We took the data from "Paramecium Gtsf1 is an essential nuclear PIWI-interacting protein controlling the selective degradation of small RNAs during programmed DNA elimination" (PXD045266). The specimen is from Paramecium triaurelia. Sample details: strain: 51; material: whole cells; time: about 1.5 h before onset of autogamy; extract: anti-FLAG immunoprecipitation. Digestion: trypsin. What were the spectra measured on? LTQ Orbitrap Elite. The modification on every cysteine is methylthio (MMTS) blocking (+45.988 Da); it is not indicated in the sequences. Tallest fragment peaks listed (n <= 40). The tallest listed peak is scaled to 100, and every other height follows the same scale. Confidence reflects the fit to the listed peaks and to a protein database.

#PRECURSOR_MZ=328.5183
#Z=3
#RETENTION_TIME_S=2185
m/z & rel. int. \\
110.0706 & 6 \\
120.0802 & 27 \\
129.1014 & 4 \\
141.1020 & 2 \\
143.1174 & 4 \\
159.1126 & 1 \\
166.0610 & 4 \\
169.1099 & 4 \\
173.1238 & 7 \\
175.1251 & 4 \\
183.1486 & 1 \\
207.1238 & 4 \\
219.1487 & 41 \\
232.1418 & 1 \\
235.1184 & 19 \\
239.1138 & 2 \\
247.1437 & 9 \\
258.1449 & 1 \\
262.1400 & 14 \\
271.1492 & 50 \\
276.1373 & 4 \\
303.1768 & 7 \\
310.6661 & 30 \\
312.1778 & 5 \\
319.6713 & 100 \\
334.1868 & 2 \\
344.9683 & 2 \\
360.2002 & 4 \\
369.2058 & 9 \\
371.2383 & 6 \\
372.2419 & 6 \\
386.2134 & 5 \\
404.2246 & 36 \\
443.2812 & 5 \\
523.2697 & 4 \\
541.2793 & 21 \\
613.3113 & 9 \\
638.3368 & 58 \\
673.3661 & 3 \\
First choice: VFVPHTAGR - 99%
Modifications: none | Elemental formula: C45H70N14O11 | Error: -1.8 ppm | Cleavages seen: 6 of 8 | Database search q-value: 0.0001 | Precursor neutral mass: 982.533 Da | Stretches of unproven order: V1-F2, G8-R9
Annotation:
- y2+, 232.1418
- y3+, 303.1768
- y4+, 404.2246
- y5+, 541.2793
- y6+, 638.3368
- y6++, 319.6713
- y7++, 369.2058
- b2+, 247.1437
- y4-H2O+, 386.2134
- y5-H2O+, 523.2697
- y5-H2O++, 262.1400
- y6-H2O++, 310.6661
- y7-H2O++, 360.2002
- a2+, 219.1487
- PH-CO internal, 207.1238
- PH internal, 235.1184
- HT internal, 239.1138
- VPH internal, 334.1868
- H immonium, 110.0706
- F immonium, 120.0802